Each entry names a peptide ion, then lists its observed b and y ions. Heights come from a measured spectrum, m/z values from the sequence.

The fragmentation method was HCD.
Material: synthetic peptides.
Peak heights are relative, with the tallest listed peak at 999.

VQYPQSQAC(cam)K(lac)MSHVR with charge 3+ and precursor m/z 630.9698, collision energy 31
BEGIN PEAKS
175.119	212 y1
206.127	1 y3^2
228.134	999 b2
249.643	5 y4^2
274.187	62 y2
315.163	38 y5^2
391.198	109 b3
411.246	71 y3
415.221	6 y6^2
498.278	168 y4
629.319	116 y5
702.330	6 y11^2
703.341	30 b6
829.435	70 y6
832.388	5 y13^2
902.437	11 b8
1060.503	6 y8
1062.467	2 b9
1188.561	2 y9
1393.624	2 b11
END PEAKS

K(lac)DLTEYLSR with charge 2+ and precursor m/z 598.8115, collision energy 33
BEGIN PEAKS
175.119	121 y1
262.151	162 y2
316.150	665 b2
330.166	22 b5^2
375.235	136 y3
429.234	279 b3
530.282	34 b4
538.298	380 y4
659.325	14 b5
667.341	437 y5
768.389	900 y6
822.388	8 b6
881.473	999 y7
996.500	811 y8
END PEAKS

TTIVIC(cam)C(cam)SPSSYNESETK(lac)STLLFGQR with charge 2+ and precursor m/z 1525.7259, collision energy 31
BEGIN PEAKS
175.119	352 y1
203.103	145 b2
303.178	117 y2
316.187	502 b3
360.199	999 y3
415.255	803 b4
507.267	709 y4
528.339	190 b5
620.352	696 y5
733.436	273 y6
834.483	232 y7
921.515	535 y8
966.471	3 y16^2
1032.485	46 b9
1058.513	193 y18^2
1065.472	5 b18^2
1119.517	7 b10
1121.631	92 y9
1159.512	14 b20^2
1182.045	5 y20^2
1222.679	203 y10
1351.722	89 y11
1424.678	9 y24^2
1438.754	160 y12
1483.656	3 b13
1567.796	52 y13
1681.839	117 y14
1844.902	78 y15
1931.935	44 y16
END PEAKS

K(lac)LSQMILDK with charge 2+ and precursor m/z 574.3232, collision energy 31
BEGIN PEAKS
147.113	497 y1
262.140	337 y2
310.178	54 y5^2
314.207	371 b2
375.224	496 y3
401.239	232 b3
417.723	8 y7^2
474.265	5 y8^2
488.308	138 y4
501.270	9 b8^2
529.298	39 b4
619.348	132 y5
660.339	160 b5
747.407	142 y6
773.423	34 b6
834.439	999 y7
947.523	255 y8
END PEAKS

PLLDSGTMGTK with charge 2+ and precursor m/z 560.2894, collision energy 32
BEGIN PEAKS
147.113	310 y1
211.144	880 b2
248.160	55 y2
305.182	190 y3
324.228	71 b3
436.222	187 y4
439.255	43 b4
455.221	15 y9^2
526.287	13 b5
537.270	130 y5
594.292	50 y6
681.324	362 y7
684.356	23 b7
796.351	526 y8
909.435	999 y9
1022.519	431 y10
END PEAKS

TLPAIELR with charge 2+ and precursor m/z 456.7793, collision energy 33
BEGIN PEAKS
175.119	285 y1
215.139	146 b2
288.203	266 y2
312.192	16 b3
349.713	400 y6^2
383.229	21 b4
417.246	133 y3
496.313	9 b5
530.330	431 y4
601.367	665 y5
698.420	999 y6
END PEAKS

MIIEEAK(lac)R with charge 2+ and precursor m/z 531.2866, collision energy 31
BEGIN PEAKS
175.119	121 y1
245.132	472 b2
288.161	5 y4^2
352.682	1 y5^2
358.216	51 b3
375.235	31 y2
409.224	48 y6^2
446.272	161 y3
465.766	7 y7^2
487.258	8 b4
575.315	339 y4
616.301	5 b5
687.338	19 b6
704.357	625 y5
817.441	999 y6
887.454	1 b7
930.525	108 y7
END PEAKS

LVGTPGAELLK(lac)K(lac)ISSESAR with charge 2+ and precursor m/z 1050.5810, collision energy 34
BEGIN PEAKS
175.119	914 y1
213.160	999 b2
270.181	189 b3
333.188	100 y3
371.229	114 b4
462.231	125 y4
549.263	481 y5
636.295	349 y6
749.379	187 y7
865.470	160 y15^2
949.495	311 y8
1149.611	389 y9
1262.695	369 y10
1504.822	158 y12
1575.859	297 y13
1729.933	404 y15
END PEAKS

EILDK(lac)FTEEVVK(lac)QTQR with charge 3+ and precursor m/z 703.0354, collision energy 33
BEGIN PEAKS
175.119	305 y1
243.134	155 b2
303.178	118 y2
366.704	98 y5^2
404.225	261 y3
416.238	73 y6^2
471.245	24 b4
532.284	603 y4
671.361	129 b5
732.400	875 y5
818.429	83 b6
831.468	839 y6
919.477	999 b7
930.537	273 y7
1048.520	49 b8
1059.579	162 y8
1177.562	91 b9
1188.622	90 y9
1276.631	27 b10
1289.670	71 y10
1436.738	61 y11
END PEAKS

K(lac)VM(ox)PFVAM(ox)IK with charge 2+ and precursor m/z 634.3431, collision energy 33
BEGIN PEAKS
147.113	359 y1
260.197	101 y2
300.192	593 b2
346.178	29 b5^2
407.232	123 y3
411.233	62 y7^2
447.227	350 b3
478.269	269 y4
484.751	94 y8^2
577.338	192 y5
691.348	32 b5
724.406	66 y6
821.459	999 y7
968.494	345 y8
1067.563	58 y9
END PEAKS

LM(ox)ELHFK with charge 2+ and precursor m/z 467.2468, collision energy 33
BEGIN PEAKS
147.113	410 y1
261.127	320 b2
294.181	609 y2
320.660	35 b5^2
390.169	321 b3
410.705	270 y6^2
431.240	737 y3
503.253	88 b4
544.324	376 y4
640.312	118 b5
673.367	999 y5
820.402	885 y6
END PEAKS

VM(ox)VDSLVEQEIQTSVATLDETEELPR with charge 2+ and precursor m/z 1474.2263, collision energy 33
BEGIN PEAKS
175.119	464 y1
247.111	789 b2
272.172	999 y2
346.180	177 b3
385.256	393 y3
461.206	433 b4
514.298	338 y4
548.238	197 b5
643.341	184 y5
661.323	639 b6
744.389	518 y6
873.431	580 y7
889.434	263 b8
988.458	654 y8
1101.542	404 y9
1146.535	391 b10
1202.590	833 y10
1273.627	889 y11
1372.695	299 y12
1459.728	477 y13
1560.775	880 y14
1688.834	777 y15
1801.918	407 y16
1930.960	210 y17
END PEAKS

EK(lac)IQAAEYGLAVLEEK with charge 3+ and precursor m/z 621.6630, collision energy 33
BEGIN PEAKS
147.113	148 y1
276.155	201 y2
286.158	50 b4^2
321.676	66 b5^2
330.166	184 b2
405.198	209 y3
421.716	91 b7^2
443.250	121 b3
518.282	513 y4
531.759	49 b9^2
571.309	200 b4
617.350	571 y5
642.346	484 b5
688.388	999 y6
713.383	288 b6
801.472	235 y7
842.425	349 b7
858.493	854 y8
1021.556	340 y9
1062.510	141 b9
1150.599	106 y10
END PEAKS

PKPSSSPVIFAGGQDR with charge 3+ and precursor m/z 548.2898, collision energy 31
BEGIN PEAKS
175.119	466 y1
226.155	200 b2
266.627	2 y5^2
290.146	19 y2
302.146	13 y6^2
323.208	20 b3
341.182	243 b7^2
375.680	44 y7^2
390.716	78 b8^2
418.204	118 y3
432.222	3 y8^2
447.258	48 b9^2
475.226	153 y4
520.792	14 b10^2
530.283	251 y10^2
532.247	999 y5
584.304	104 b6
603.284	634 y6
681.357	3 b7
709.357	52 y14^2
750.353	604 y7
780.425	324 b8
863.437	160 y8
893.509	219 b9
962.505	9 y9
1040.578	29 b10
1059.558	47 y10
1146.590	4 y11
1233.622	4 y12
END PEAKS